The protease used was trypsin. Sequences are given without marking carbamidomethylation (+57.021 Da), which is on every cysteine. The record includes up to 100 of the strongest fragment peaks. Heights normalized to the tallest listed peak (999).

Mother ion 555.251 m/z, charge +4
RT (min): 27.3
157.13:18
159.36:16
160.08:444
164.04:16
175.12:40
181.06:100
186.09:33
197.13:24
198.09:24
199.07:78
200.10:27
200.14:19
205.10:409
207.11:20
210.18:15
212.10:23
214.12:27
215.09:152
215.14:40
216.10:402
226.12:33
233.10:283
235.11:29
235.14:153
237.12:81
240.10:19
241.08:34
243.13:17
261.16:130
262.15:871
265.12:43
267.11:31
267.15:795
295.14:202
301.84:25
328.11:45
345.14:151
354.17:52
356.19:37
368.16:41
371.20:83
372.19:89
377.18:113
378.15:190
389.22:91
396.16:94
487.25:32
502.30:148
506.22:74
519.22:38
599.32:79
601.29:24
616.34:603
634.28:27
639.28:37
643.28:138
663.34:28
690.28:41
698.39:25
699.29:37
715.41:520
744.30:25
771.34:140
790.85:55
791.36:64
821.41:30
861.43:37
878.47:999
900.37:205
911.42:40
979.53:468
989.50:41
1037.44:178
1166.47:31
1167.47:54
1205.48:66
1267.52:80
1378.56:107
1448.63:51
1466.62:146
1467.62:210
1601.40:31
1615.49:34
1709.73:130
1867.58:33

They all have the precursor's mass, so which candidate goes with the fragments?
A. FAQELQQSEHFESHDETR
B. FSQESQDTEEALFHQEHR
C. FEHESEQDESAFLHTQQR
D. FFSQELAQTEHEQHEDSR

D: FFSQELAQTEHEQHEDSR.

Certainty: almost certain
Assigned peaks: 262.15 y2, 267.15 a2, 1467.62 y12 isotope, 900.37 y7, 295.14 b2, 1037.44 y8, 345.14 int(SQE), 1466.62 y12, 771.34 y6, 643.28 y5, 377.18 y3, 1378.56 y11-NH3, 1267.52 y10, 506.22 y4, 1448.63 y12-H2O, 368.16 int(TEH), 175.12 y1, 519.22 y8++, 639.28 b5, 1166.47 y9, 634.28 y10++